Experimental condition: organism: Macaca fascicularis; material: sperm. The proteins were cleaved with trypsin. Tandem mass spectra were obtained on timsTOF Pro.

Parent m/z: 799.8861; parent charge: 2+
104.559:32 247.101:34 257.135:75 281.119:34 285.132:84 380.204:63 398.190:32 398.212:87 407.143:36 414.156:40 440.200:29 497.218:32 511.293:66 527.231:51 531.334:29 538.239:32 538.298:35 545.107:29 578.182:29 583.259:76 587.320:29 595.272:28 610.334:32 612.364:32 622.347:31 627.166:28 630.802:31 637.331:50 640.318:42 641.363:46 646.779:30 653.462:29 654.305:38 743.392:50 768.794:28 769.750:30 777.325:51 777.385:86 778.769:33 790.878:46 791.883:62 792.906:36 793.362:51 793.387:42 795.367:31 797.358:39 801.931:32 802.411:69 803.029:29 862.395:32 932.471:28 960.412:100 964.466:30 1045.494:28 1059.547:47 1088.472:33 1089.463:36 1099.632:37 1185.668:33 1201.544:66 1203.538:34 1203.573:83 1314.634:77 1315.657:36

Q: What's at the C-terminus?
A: R = arginine.

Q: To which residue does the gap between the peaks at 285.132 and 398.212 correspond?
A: Taking the difference yields 113.080, in agreement with leucine or isoleucine (L/I), residue mass 113.084.

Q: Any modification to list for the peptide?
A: Modifications to report: none.

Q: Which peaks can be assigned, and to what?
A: [(257.135, "a2"), (285.132, "b2"), (380.204, "b3-H2O"), (398.212, "b3"), (511.293, "b4"), (583.259, "y4"), (790.878, "prec-H2O++"), (797.358, "y6"), (802.411, "b6"), (960.412, "y7"), (1088.472, "y8"), (1201.544, "y9"), (1314.634, "y10")]

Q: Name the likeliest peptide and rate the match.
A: HFIIQYVDNMYR [firm]